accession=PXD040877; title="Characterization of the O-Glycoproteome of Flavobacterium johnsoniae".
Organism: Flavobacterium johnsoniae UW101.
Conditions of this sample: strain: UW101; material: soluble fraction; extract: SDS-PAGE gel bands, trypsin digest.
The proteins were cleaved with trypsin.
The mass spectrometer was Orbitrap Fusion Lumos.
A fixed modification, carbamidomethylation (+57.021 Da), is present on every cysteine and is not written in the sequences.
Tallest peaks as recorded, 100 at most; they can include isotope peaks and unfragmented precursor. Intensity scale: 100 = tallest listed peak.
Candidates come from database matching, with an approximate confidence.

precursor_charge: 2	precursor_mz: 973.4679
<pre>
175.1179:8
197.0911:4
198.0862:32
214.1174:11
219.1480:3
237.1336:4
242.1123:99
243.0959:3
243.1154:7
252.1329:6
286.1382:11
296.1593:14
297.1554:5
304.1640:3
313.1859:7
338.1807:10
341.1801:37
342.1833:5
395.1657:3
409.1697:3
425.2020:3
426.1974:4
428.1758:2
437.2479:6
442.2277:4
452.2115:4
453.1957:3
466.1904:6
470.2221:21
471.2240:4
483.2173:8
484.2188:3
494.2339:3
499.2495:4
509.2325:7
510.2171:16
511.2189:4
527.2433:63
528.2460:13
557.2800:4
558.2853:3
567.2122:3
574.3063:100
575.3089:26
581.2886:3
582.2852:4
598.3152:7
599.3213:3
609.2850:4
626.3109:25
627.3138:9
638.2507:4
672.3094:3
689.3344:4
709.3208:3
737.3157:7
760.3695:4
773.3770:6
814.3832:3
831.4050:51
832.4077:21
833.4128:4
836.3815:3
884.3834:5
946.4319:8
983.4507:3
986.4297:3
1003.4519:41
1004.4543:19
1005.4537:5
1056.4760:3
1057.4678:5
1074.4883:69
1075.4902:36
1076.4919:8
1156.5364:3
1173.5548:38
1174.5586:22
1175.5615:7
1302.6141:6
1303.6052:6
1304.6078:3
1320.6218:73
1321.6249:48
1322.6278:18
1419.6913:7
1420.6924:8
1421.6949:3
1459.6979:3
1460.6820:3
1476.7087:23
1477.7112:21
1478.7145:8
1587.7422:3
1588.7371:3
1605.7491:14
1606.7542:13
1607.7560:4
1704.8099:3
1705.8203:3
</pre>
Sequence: (+26)-TNVEGVFVAGDAADHVYR [highly likely, 85%] / another sequence or form [less likely, 15%]
Modifications: an acetaldehyde adduct on the N-terminus
Calculated monoisotopic mass: 1944.9330 Da
Matched intensity: 90%
Bond coverage: 16 of 17
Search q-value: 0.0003
From protein: Thioredoxin reductase (Fjoh_0199, A5FNI6)
Protein's organism: Flavobacterium johnsoniae
Precursor neutral mass: 1944.921 Da
Residues the ladder does not order: T1-N2
Fragment annotation:
y1 175.1179
a2 214.1174
int HV 237.1336
b2 242.1123
b2 isotope 243.1154
int VEG 286.1382
int GVF 304.1640
a3 313.1859
y2 338.1807
b3 341.1801
b3 isotope 342.1833
int AADH 395.1657
y3 437.2479
a4 442.2277
b4-H2O 452.2115
b4-NH3 453.1957
b4 470.2221
b4 isotope 471.2240
a5 499.2495
b5-H2O 509.2325
b5-NH3 510.2171
b5-NH3 isotope 511.2189
b5 527.2433
b5 isotope 528.2460
y4-NH3 557.2800
y4-NH3 isotope 558.2853
y4 574.3063
y4 isotope 575.3089
a6 598.3152
a6 isotope 599.3213
b6-NH3 609.2850
b6 626.3109
b6 isotope 627.3138
y5-NH3 672.3094
y5 689.3344
y6 760.3695
b7 773.3770
y7-NH3 814.3832
y7 831.4050
y7 isotope 832.4077
y7 2nd isotope 833.4128
y8 946.4319
y9-NH3 986.4297
y9 1003.4519
y9 isotope 1004.4543
y9 2nd isotope 1005.4537
y10-H2O 1056.4760
y10-NH3 1057.4678
y10 1074.4883
y10 isotope 1075.4902
y10 2nd isotope 1076.4919
y11-NH3 1156.5364
y11 1173.5548
y11 isotope 1174.5586
y11 2nd isotope 1175.5615
y12-H2O 1302.6141
y12-NH3 1303.6052
y12-NH3 isotope 1304.6078
y12 1320.6218
y12 isotope 1321.6249
y12 2nd isotope 1322.6278
y13 1419.6913
y13 isotope 1420.6924
y13 2nd isotope 1421.6949
y14-NH3 1459.6979
y14 1476.7087
y14 isotope 1477.7112
y14 2nd isotope 1478.7145
y15-H2O 1587.7422
y15-H2O isotope 1588.7371
y15 1605.7491
y15 isotope 1606.7542
y15 2nd isotope 1607.7560
y16 1704.8099
y16 isotope 1705.8203